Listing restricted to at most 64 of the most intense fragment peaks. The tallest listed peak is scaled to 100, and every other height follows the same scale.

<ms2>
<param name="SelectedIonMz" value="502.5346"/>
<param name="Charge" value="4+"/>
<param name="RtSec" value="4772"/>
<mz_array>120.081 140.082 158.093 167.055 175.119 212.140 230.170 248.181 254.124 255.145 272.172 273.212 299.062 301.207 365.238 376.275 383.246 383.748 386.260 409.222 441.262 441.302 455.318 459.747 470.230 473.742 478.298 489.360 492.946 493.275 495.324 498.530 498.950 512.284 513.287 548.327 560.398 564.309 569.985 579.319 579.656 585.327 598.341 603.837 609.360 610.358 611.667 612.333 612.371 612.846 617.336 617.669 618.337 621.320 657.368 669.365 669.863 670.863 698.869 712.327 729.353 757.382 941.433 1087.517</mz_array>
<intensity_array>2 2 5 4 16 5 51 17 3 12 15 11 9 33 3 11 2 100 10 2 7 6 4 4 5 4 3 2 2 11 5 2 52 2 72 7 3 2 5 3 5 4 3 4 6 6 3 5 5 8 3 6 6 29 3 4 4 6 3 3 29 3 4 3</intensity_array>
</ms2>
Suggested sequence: (+229.16)-APDNRETLDHK(+229.16)PR
Chance of being right: 98%
Error: +1.5 ppm
Share of listed intensity explained: 66%
Backbone bonds with an ion: 8 of 12
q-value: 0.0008
Protein's organism: Homo sapiens
Residues whose order the peaks leave open: P2-D3, N4-R5, T7-L8, H10-K11
Fragment matches:
ion	m/z
y1-NH3	158.093
y1	175.119
whole tag	230.170
y2-NH3	255.145
y2	272.172
a1	273.212
b1	301.207
y4++	383.748
y5++	441.262
int(K(+229.16)P)	455.318
int(HK(+229.16))	495.324
y10+++	498.950
b3	513.287
y7++	548.327
b11+++	579.319
b11+++ isotope	579.656
y8-H2O++	603.837
b12+++	611.667
y8++	612.846
b9++	621.320

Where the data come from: The sample was sourced from Homo sapiens. The sample: material: lung tissue; clinical group: never-smoker lung adenocarcinoma without EGFR or ALK alteration; extract: tryptic peptides, high-pH reversed-phase fraction, global proteome; fraction: 7. Protease for the digest: trypsin. The spectra come from Q Exactive, and fragmentation was by HCD.